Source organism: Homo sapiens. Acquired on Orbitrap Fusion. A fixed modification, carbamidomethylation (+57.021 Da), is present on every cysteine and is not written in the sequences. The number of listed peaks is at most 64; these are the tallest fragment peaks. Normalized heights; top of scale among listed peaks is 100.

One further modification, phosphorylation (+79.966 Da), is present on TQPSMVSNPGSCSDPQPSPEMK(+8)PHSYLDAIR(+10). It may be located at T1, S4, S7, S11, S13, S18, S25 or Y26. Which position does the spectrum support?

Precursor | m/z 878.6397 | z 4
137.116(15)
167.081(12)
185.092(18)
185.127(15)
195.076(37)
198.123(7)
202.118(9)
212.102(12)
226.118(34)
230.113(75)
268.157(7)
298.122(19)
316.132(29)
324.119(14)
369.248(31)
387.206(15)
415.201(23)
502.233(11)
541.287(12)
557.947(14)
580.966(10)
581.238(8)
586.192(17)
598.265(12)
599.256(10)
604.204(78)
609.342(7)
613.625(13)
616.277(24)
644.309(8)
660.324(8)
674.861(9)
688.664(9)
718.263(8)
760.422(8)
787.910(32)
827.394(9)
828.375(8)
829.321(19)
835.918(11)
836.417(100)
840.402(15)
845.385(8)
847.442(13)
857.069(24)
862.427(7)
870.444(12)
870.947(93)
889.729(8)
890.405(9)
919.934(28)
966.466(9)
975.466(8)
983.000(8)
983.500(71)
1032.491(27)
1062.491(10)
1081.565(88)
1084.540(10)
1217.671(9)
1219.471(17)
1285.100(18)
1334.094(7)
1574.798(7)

With the modification on S18 there is a fit to y15+++ at 613.625, y15++ at 919.934 and y17++ at 1032.491; with it on S13 there is not. The assignment to S18 agrees with y15+++ at 613.625, y15++ at 919.934 and y17++ at 1032.491, while the assignment to S11 does not. A modification at S18 accounts for y9++ at 541.287, y13++ at 787.910 and y9+ at 1081.565, whereas one at S25 does not. Modification site S18, peptide TQPSMVSNPGSCSDPQPS(ph)PEMK(+8)PHSYLDAIR(+10).

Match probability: 99%
Annotation:
167.081  PS-H2O internal
185.092  PS internal
185.127  y1+
198.123  QP-CO internal
202.118  a2+
212.102  b2-H2O+
226.118  QP internal
230.113  b2+
268.157  MK(+8) internal
298.122  PSM-H2O internal
316.132  PSM internal
369.248  y3+
415.201  PSMV internal
502.233  PSMVS internal
541.287  y9++
604.204  PGSCSD internal
609.342  y10++
613.625  y15+++
616.277  PSMVSN internal
644.309  b6+
674.861  y11++
688.664  y17+++
760.422  y6+
787.910  y13++
845.385  b8+
870.947  y15-H3PO4++
889.729  y23+++
919.934  y15++
983.500  y17-H3PO4++
1032.491  y17++
1081.565  y9+
1084.540  y19-H3PO4++
1217.671  y10+
1285.100  y23-H3PO4++
1334.094  y23++
1574.798  y13+